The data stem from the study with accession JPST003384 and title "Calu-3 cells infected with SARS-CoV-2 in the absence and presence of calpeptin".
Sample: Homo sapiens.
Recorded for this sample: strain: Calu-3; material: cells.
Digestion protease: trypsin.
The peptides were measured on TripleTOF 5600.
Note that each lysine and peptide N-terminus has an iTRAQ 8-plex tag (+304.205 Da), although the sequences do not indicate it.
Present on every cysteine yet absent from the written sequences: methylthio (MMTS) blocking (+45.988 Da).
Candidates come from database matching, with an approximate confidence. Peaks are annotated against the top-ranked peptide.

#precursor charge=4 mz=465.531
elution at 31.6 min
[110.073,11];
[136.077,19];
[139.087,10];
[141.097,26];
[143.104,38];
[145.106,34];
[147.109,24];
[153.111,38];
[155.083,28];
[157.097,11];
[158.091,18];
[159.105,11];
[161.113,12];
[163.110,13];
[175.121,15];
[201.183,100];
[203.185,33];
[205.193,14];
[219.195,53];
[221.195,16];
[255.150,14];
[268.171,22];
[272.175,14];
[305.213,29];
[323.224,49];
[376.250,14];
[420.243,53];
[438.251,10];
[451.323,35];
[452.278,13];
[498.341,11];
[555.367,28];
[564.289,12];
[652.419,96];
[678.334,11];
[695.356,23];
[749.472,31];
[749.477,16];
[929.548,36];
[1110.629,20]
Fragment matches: y1-NH3 at 158.091; y1 at 175.121; y2-NH3 at 255.150; y2 at 272.175; whole tag at 305.213; b1 at 420.243; y4 at 498.341; y5 at 555.367; b3 at 564.289; y6 at 652.419; b4 at 678.334; y7 at 749.472; b5 at 1110.629
Peptide matches:
- DSGNKPPGLLPR (confidence 0.99)
Modified residues: only the fixed ones
Theoretical neutral mass: 1858.0886 Da
Source protein: Glutathione S-transferase kappa 1 (GSTK1, Q9Y2Q3)
Residues: 50-61
Precursor neutral mass: 1858.095 Da
Residues the ladder does not order: S2-G3